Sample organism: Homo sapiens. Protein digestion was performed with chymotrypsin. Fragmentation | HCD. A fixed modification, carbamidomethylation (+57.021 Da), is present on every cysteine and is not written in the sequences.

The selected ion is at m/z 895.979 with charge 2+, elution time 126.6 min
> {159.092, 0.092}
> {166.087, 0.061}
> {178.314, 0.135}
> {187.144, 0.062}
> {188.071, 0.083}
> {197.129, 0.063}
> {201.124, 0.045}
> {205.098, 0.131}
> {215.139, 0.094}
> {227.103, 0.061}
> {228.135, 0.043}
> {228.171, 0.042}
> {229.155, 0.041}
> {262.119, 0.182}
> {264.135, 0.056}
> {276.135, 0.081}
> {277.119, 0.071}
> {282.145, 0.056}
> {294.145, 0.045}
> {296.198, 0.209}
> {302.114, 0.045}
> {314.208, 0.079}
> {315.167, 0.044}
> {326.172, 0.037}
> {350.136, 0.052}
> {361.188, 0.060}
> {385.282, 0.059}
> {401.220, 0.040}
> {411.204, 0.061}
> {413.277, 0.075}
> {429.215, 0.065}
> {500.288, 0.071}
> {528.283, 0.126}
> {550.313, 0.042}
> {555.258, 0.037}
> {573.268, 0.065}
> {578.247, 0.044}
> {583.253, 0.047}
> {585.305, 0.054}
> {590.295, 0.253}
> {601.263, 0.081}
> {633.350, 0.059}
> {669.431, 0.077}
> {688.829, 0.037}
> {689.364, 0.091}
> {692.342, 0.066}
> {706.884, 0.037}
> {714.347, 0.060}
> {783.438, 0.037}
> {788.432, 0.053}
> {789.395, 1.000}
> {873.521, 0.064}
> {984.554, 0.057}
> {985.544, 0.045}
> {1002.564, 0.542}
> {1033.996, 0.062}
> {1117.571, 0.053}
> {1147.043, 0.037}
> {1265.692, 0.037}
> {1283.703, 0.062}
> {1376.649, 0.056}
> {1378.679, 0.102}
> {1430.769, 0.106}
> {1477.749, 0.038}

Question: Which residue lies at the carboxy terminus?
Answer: W, tryptophan.

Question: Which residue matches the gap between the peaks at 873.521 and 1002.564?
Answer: The match is glutamate (E): gap 129.043, residue mass 129.043.

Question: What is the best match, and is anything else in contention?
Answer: ITVVKQGFEPPSFVGW, near certain

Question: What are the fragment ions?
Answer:
y1 205.098
y2 262.119
y3 361.188
y6 692.342
y7 789.395
y12 1378.679
y13 1477.749
b2 215.139
b3 314.208
b4 413.277
b6 669.431
b8 873.521
b9 1002.564
b10²⁺ 550.313
b12 1283.703
b13 1430.769
b2-H2O 197.129
b3-H2O 296.198
b9-H2O 984.554
b9-NH3 985.544
b12-H2O 1265.692
b12-H2O²⁺ 633.350
b13-H2O²⁺ 706.884
a2 187.144
a4 385.282
internal-TV 201.124
internal-EP 227.103
internal-VK 228.171
internal-PPS-H2O 264.135
internal-FE 277.119
internal-PPS 282.145
internal-PPSF 429.215
internal-PPSFV 528.283
internal-PPSFVG 585.305
immonium W 159.092

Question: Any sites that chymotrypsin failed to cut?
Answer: The number of missed sites is 2: after F8 and F13.